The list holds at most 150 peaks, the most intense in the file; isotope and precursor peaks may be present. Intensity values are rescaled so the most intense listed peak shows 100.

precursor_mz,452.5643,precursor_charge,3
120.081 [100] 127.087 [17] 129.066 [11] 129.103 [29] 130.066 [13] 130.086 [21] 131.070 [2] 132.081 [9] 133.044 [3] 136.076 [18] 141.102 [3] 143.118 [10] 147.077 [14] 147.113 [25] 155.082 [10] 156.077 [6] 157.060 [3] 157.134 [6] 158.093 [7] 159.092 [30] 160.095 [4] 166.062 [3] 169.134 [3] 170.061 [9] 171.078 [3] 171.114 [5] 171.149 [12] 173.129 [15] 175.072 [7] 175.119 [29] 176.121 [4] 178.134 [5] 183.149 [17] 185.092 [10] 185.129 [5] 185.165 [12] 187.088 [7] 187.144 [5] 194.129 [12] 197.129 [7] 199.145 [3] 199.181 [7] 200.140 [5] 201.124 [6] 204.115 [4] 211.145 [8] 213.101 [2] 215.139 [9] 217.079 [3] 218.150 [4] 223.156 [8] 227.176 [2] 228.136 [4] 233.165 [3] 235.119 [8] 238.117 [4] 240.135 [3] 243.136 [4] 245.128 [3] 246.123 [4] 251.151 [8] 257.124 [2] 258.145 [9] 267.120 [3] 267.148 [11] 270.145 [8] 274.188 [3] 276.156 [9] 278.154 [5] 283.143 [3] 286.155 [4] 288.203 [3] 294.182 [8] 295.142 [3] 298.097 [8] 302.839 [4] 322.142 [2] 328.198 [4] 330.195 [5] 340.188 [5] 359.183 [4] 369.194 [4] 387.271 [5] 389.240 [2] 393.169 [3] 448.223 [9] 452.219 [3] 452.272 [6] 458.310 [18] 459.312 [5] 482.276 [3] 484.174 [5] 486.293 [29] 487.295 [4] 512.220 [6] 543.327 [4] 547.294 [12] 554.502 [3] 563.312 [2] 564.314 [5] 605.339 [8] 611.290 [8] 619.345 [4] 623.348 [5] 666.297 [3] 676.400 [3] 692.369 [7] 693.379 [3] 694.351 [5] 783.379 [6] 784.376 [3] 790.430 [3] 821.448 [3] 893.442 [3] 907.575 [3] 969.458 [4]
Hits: {"SSLVWC[Carbamidomethyl]HPIEK": "firm, 99%"}
Mods: carbamidomethylation on C6
Elemental formula: C61H94N16O17S
Calculated mass: 1354.6704 Da
Error: +0.5 ppm
Bonds covered: 8 of 10
Measured neutral mass: 1354.671 Da
What each peak is: 129.103 is y1-H2O | 130.066 is y2-NH3(2+) | 130.086 is y1-NH3 | 133.044 is immonium C(cam) | 147.077 is a2 | 147.113 is y1 | 157.060 is b2-H2O | 159.092 is immonium W | 160.095 is immonium W M+1 | 175.072 is b2 | 258.145 is y2-H2O | 270.145 is b3-H2O | 276.156 is y2 | 340.188 is int. PIE | 389.240 is y3 | 484.174 is int. WC[Carbamidomethyl]H | 486.293 is y4 | 487.295 is y4 M+1 | 605.339 is y5-H2O | 623.348 is y5 | 783.379 is y6 | 784.376 is y6 M+1 | 969.458 is y7

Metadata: Organisms in this study: Candida albicans and Proteus mirabilis HI4320. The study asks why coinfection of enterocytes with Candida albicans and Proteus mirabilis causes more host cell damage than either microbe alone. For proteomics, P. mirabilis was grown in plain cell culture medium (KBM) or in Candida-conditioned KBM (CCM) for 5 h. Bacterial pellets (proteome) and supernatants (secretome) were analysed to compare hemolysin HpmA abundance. Sample conditions: strain: HI4320; medium: KBM cell culture medium; treatment: none (unconditioned medium); time: 5 h. The digestion used trypsin. Which instrument? Q Exactive HF.